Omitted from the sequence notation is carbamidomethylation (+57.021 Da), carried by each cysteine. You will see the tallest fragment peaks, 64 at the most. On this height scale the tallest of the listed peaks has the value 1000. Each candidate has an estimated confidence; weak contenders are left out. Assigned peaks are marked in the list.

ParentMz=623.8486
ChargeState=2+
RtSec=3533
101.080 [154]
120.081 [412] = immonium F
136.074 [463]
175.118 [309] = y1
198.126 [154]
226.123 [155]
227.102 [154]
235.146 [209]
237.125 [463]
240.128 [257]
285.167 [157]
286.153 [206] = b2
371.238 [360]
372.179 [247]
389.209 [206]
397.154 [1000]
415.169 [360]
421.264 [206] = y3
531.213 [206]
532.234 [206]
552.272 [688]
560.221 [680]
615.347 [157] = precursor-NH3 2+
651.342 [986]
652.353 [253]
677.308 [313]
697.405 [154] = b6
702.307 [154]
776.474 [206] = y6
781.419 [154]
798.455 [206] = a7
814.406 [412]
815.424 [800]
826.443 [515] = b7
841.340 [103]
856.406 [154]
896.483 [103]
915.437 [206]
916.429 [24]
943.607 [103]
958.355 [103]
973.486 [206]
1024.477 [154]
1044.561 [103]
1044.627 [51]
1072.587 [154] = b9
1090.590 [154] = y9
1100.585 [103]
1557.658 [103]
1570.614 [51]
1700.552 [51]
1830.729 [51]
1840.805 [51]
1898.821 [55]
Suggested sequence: RENALLEFVR
Match confidence: 99%
PTMs: none | Precursor mass error: -0.3 ppm | Matched intensity: 20% | Bond coverage: 6 of 9 | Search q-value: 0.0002 | Neutral mass: 1245.683 Da

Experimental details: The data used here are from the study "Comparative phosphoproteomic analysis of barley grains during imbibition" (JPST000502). The sample: organism: Hordeum vulgare; strain: Golden Promise; material: embryo; extract: phosphopeptide enrichment (HAMMOC, titania). Proteolytic enzyme: trypsin. Which instrument? TripleTOF 5600.